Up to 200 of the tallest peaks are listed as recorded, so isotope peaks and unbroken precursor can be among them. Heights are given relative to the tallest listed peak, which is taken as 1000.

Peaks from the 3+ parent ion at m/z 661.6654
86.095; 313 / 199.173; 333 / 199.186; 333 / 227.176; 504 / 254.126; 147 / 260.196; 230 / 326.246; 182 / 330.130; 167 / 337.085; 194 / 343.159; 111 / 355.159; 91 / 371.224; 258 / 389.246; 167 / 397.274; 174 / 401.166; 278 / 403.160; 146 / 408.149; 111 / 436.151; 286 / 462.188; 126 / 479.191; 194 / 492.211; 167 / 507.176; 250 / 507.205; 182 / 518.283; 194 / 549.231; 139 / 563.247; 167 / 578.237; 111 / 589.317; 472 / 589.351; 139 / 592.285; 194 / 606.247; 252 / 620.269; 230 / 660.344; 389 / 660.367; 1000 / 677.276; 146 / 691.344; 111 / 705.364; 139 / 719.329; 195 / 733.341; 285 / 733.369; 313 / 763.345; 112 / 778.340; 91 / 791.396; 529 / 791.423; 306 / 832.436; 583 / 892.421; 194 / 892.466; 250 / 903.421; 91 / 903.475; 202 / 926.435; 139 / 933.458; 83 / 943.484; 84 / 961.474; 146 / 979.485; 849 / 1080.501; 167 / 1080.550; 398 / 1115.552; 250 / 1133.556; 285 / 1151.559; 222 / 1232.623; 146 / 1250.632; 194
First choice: IIVAC(triox)GGAVATSTMAAEEIK
ID confidence: 85%
PTMs: trioxidation on C5 | Mass error: +2.2 ppm | Matched intensity: 47% | Organism: Escherichia coli | Measured neutral mass: 1981.974 Da
Peaks accounted for: 260.196 is y2 +IK, 389.246 is y3 +E, 518.283 is y4 +E, 589.317 is y5 +A, 791.396 is y7 +MA, 979.485 is y9 +ST, 1151.559 is y11 +AT, 1250.632 is y12 +V, 227.176 is b2 +II, 326.246 is b3 +V, 397.274 is b4 +A, 733.369 is b8, 832.436 is b9 +V, 903.475 is b10 +A, 371.224 is y3-H2O, 961.474 is y9-H2O, 1133.556 is y11-H2O, 1232.623 is y12-H2O, 926.435 is y19-H2O^2+, 705.364 is a8, 330.130 is int AEE, 337.085 is int AC(triox)GG, 401.166 is int AAEE, 86.095 is L/I immonium

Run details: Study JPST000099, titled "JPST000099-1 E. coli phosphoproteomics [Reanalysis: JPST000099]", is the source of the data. The sample was obtained from Escherichia coli. Conditions of this sample: extract: phosphopeptide enrichment. Peptides were generated by digestion with trypsin. Spectra from TripleTOF 5600.